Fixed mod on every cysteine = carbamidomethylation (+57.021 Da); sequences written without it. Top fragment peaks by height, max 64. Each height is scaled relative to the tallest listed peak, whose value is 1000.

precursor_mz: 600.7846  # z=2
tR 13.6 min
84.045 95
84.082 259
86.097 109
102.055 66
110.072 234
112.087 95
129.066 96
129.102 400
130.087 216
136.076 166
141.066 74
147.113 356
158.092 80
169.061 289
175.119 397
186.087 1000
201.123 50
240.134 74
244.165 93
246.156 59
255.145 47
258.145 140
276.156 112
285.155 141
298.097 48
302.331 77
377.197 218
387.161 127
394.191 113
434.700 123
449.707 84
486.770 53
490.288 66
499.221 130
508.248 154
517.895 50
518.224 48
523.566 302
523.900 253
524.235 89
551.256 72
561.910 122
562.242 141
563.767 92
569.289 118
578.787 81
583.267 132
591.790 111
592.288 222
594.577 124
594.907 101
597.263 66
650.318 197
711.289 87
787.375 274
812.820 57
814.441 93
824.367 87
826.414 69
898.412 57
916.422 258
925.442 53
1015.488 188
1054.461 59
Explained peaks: y1+ +K (147.113), y2+ +E (276.156), y3+ +T (377.197), y4+ +I (490.288), y5+ +C (650.318), y6+ +H (787.375), y6++ (394.191), y7+ +E (916.422), y8+ +V (1015.488), y8++ (508.248), b2+ +GQ (186.087), b3+ +V (285.155), b5+ +EH (551.256), b6+ +C (711.289), b7+ +I (824.367), b9+ +TE (1054.461), y1-H2O+ (129.102), y1-NH3+ (130.087), y2-H2O+ (258.145), y7-H2O+ (898.412), y7-H2O++ (449.707), y9-NH3++ (563.767), b2-NH3+ (169.061), a2+ (158.092), parent-H2O++ (591.790), internal HC (298.097), E-H2O immonium (84.045), K-NH3 immonium (84.082), L/I immonium (86.097), E immonium (102.055), H immonium (110.072)
Interpretation: GQVEHCITEK
Estimated probability: 0.99
Not ruled out: -
PTMs: only the fixed ones
Chemical formula: C49H81N15O18S
Theoretical neutral mass: 1199.5605 Da
Mass error: -4.8 ppm
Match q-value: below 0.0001
From protein: non-specific serine/threonine protein kinase (QR46_3309, A0A132NRJ1)
Position in protein: 114-123
Order taken from the database: G1-Q2

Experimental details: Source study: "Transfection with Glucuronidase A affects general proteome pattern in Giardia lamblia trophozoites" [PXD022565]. The sample was sourced from Giardia duodenalis assemblage B. Cleaved with trypsin. Precursors were fragmented using HCD; instrument: Q Exactive HF.